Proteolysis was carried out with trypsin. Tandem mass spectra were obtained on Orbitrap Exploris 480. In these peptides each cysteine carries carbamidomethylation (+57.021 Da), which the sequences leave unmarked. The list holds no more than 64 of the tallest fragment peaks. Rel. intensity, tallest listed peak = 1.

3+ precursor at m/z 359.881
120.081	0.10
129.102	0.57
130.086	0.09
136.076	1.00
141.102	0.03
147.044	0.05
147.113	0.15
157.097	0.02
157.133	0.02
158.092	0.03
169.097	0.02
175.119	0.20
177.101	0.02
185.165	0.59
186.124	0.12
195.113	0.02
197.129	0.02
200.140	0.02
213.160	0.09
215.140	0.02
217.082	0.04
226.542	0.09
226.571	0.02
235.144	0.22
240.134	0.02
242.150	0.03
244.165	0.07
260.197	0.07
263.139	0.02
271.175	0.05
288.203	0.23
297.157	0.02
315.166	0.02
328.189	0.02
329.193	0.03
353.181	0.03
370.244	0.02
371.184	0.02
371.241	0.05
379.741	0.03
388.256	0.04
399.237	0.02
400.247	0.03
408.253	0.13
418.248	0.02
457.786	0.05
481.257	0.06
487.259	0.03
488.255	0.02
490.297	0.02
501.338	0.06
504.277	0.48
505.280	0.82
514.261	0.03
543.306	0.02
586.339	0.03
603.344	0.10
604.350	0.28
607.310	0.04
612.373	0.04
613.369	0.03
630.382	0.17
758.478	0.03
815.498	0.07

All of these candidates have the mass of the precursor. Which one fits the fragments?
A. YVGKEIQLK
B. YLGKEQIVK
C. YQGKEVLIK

It is A, YVGKEIQLK.

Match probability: 99%
Peak identities: 129.102 y1-H2O | 130.086 y1-NH3 | 136.076 Imm-Y | 147.113 y1 | 235.144 a2 | 260.197 y2 | 263.139 b2 | 297.157 GKE-H2O internal | 315.166 GKE internal | 370.244 y3-H2O | 379.741 y6^2 | 388.256 y3 | 408.253 y7^2 | 457.786 y8^2 | 501.338 y4 | 612.373 y5-H2O | 630.382 y5 | 758.478 y6 | 815.498 y7